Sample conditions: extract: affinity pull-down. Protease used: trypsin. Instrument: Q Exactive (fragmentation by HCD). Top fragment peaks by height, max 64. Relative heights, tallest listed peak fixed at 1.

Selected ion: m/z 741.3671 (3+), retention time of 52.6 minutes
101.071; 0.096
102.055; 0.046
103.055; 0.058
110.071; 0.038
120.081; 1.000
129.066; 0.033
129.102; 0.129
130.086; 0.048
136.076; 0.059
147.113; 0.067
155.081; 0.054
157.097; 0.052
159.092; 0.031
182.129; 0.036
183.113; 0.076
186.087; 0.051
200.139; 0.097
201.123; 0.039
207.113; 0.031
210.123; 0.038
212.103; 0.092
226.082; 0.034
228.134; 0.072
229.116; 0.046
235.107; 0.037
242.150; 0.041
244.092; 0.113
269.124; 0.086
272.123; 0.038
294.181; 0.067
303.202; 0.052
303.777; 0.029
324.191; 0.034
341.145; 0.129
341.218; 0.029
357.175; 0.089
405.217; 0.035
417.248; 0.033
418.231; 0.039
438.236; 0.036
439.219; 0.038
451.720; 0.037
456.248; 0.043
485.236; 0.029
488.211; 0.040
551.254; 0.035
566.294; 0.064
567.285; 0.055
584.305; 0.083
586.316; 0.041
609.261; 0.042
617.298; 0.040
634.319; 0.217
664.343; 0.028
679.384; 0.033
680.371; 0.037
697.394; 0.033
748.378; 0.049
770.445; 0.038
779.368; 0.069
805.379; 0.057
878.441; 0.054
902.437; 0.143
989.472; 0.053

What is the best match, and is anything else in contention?
- QVIDQIQGGFFSPGNPNEFK - 0.99

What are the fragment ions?
ion	m/z
a1	101.071
imm E	102.055
imm F	120.081
y1-H2O	129.102
y1-NH3	130.086
y1	147.113
internal-PG	155.081
internal-QG	186.087
a2	200.139
internal-ID-CO	201.123
internal-FS-CO	207.113
b2-H2O	210.123
internal-NP	212.103
b2	228.134
internal-ID	229.116
internal-FS	235.107
internal-QI	242.150
internal-DQ	244.092
internal-PGN	269.124
y2	294.181
b3-NH3	324.191
internal-PNE	341.145
b3	341.218
internal-IDQ	357.175
y3-H2O	405.217
b4-H2O	438.236
b4-NH3	439.219
y8 2+	451.720
b4	456.248
internal-DQIQ	485.236
internal-PNEF	488.211
b5-H2O	566.294
b5-NH3	567.285
b5	584.305
internal-PGNPNE	609.261
y5-NH3	617.298
y5	634.319
b6-H2O	679.384
b6	697.394
y7	805.379
y8	902.437
y9	989.472

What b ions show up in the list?
b2, b3, b4, b5 and b6.